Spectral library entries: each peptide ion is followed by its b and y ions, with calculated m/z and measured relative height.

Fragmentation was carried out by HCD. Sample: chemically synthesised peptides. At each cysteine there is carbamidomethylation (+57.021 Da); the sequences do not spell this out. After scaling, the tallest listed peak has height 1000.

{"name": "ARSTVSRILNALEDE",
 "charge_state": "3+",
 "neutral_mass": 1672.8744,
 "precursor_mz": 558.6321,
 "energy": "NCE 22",
 "ms2": {"148.060": [160, "y1"],"263.087": [360, "y2"],"392.130": [50, "y3"],"492.801": [60, "b9(2+)"],"505.214": [10, "y4"],"549.823": [80, "b10(2+)"],"585.341": [270, "b11(2+)"],"641.883": [570, "b12(2+)"],"706.404": [1000, "b13(2+)"],"763.918": [460, "b14(2+)"]}}

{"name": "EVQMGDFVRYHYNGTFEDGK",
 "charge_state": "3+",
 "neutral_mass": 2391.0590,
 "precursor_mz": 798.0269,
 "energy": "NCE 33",
 "ms2": {"147.113": [600, "y1"],"204.134": [1000, "y2"],"229.118": [330, "b2"],"319.161": [620, "y3"],"357.177": [680, "b3"],"448.204": [310, "y4"],"595.272": [400, "y5"],"696.320": [100, "y6"],"743.839": [150, "y12(2+)"],"753.341": [440, "y7"],"866.908": [420, "y14(2+)"],"867.384": [750, "y8"],"899.404": [210, "b15(2+)"],"924.421": [140, "y15(2+)"],"952.932": [900, "y16(2+)"],"1018.452": [900, "y17(2+)"],"1082.481": [160, "y18(2+)"]}}

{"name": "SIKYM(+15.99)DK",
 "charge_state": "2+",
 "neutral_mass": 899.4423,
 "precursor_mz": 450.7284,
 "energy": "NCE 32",
 "ms2": {"147.113": [540, "y1"],"201.123": [230, "b2"],"262.140": [140, "y2"],"320.162": [30, "b5(2+)"],"350.670": [330, "y5(2+)"],"407.212": [80, "y6(2+)"],"409.175": [200, "y3"],"492.282": [60, "b4"],"572.238": [730, "y4"],"700.333": [1000, "y5"]}}

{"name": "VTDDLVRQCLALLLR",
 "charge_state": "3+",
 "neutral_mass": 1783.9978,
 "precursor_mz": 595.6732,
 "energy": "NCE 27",
 "ms2": {"175.119": [10, "y1"],"201.123": [160, "b2"],"316.150": [10, "b3"],"401.287": [30, "y3"],"431.177": [30, "b4"],"514.371": [60, "y4"],"544.261": [40, "b5"],"571.845": [110, "y9(2+)"],"585.408": [110, "y5"],"621.379": [140, "y10(2+)"],"677.921": [100, "y11(2+)"],"698.492": [30, "y6"],"735.435": [170, "y12(2+)"],"792.948": [1000, "y13(2+)"],"843.472": [670, "y14(2+)"],"858.523": [20, "y7"],"986.582": [10, "y8"]}}

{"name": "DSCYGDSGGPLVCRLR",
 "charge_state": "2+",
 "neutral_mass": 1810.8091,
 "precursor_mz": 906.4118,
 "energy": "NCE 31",
 "ms2": {"175.119": [130, "y1"],"288.203": [30, "y2"],"363.097": [60, "b3"],"485.784": [20, "y8(2+)"],"514.295": [50, "y9(2+)"],"557.811": [1000, "y10(2+)"],"604.335": [40, "y4"],"615.325": [30, "y11(2+)"],"643.835": [30, "y12(2+)"],"725.367": [50, "y13(2+)"],"805.382": [60, "y14(2+)"],"848.898": [890, "y15(2+)"],"1114.615": [30, "y10"],"1208.489": [20, "b12"],"1524.621": [30, "b14"],"1637.705": [30, "b15"]}}

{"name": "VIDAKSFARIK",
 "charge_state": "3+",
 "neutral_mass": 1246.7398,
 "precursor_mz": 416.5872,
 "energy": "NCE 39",
 "ms2": {"147.113": [50, "y1"],"213.160": [40, "b2"],"260.197": [40, "y2"],"328.187": [10, "b3"],"361.221": [30, "y6(2+)"],"425.269": [100, "y7(2+)"],"460.787": [50, "y8(2+)"],"487.335": [160, "y4"],"518.301": [50, "y9(2+)"],"634.404": [290, "y5"],"721.436": [1000, "y6"],"849.531": [120, "y7"],"920.568": [60, "y8"],"1035.595": [30, "y9"]}}

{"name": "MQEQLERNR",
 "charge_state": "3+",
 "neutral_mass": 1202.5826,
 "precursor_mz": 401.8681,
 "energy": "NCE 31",
 "ms2": {"175.119": [120, "y1"],"223.135": [90, "y3(2+)"],"260.106": [60, "b2"],"287.656": [10, "y4(2+)"],"289.162": [60, "y2"],"344.198": [60, "y5(2+)"],"408.228": [230, "y6(2+)"],"445.263": [30, "y3"],"472.749": [840, "y7(2+)"],"536.778": [1000, "y8(2+)"],"574.306": [10, "y4"],"815.448": [10, "y6"]}}

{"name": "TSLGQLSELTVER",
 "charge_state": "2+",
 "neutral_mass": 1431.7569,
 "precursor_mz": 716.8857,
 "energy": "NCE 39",
 "ms2": {"175.119": [450, "y1"],"189.087": [280, "b2"],"302.171": [50, "b3"],"304.162": [110, "y2"],"359.193": [50, "b4"],"403.230": [110, "y3"],"487.251": [70, "b5"],"504.278": [250, "y4"],"600.335": [40, "b6"],"617.362": [370, "y5"],"746.404": [230, "y6"],"816.410": [20, "b8"],"833.436": [1000, "y7"],"929.494": [20, "b9"],"946.520": [720, "y8"],"1074.579": [140, "y9"],"1131.600": [700, "y10"],"1244.684": [100, "y11"]}}

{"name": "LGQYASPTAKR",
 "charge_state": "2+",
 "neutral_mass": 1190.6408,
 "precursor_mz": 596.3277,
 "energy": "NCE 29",
 "ms2": {"171.113": [130, "b2"],"175.119": [180, "y1"],"286.679": [20, "y5(2+)"],"299.171": [640, "b3"],"303.214": [40, "y2"],"330.195": [20, "y6(2+)"],"365.714": [20, "y7(2+)"],"374.251": [30, "y3"],"447.246": [170, "y8(2+)"],"462.235": [120, "b4"],"475.299": [30, "y4"],"509.272": [20, "b10(2+)"],"511.275": [320, "y9(2+)"],"533.272": [110, "b5"],"539.786": [680, "y10(2+)"],"572.352": [730, "y5"],"620.304": [90, "b6"],"659.383": [910, "y6"],"730.421": [1000, "y7"],"893.484": [810, "y8"],"1021.543": [40, "y9"],"1078.564": [90, "y10"]}}

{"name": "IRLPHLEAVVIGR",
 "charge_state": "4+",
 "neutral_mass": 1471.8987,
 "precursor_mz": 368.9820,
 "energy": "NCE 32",
 "ms2": {"173.116": [30, "y3(2+)"],"175.119": [260, "y1"],"222.650": [10, "y4(2+)"],"232.140": [530, "y2"],"270.192": [40, "b2"],"309.198": [640, "b5(2+)"],"345.224": [850, "y3"],"365.740": [300, "b6(2+)"],"383.277": [50, "b3"],"430.261": [1000, "b7(2+)"],"444.293": [210, "y4"],"465.780": [800, "b8(2+)"],"480.329": [50, "b4"],"515.314": [20, "b9(2+)"],"617.388": [490, "b5"],"730.472": [30, "b6"],"859.515": [30, "b7"],"930.552": [50, "b8"]}}

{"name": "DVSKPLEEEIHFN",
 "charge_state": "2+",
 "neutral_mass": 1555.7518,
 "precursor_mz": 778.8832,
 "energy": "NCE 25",
 "ms2": {"133.061": [69, "y1"],"215.103": [92, "b2"],"280.129": [149, "y2"],"302.135": [115, "b3"],"417.188": [333, "y3"],"430.230": [115, "b4"],"514.251": [23, "b9(2+)"],"527.282": [23, "b5"],"530.272": [126, "y4"],"564.272": [69, "y9(2+)"],"628.320": [138, "y10(2+)"],"639.322": [1000, "b11(2+)"],"640.366": [23, "b6"],"659.315": [69, "y5"],"671.836": [345, "y11(2+)"],"712.856": [770, "b12(2+)"],"721.370": [161, "y12(2+)"],"769.409": [149, "b7"],"788.357": [80, "y6"],"898.452": [57, "b8"],"917.400": [69, "y7"],"1027.494": [103, "b9"],"1030.484": [34, "y8"],"1127.537": [919, "y9"],"1140.578": [195, "b10"],"1255.632": [23, "y10"],"1277.637": [57, "b11"]}}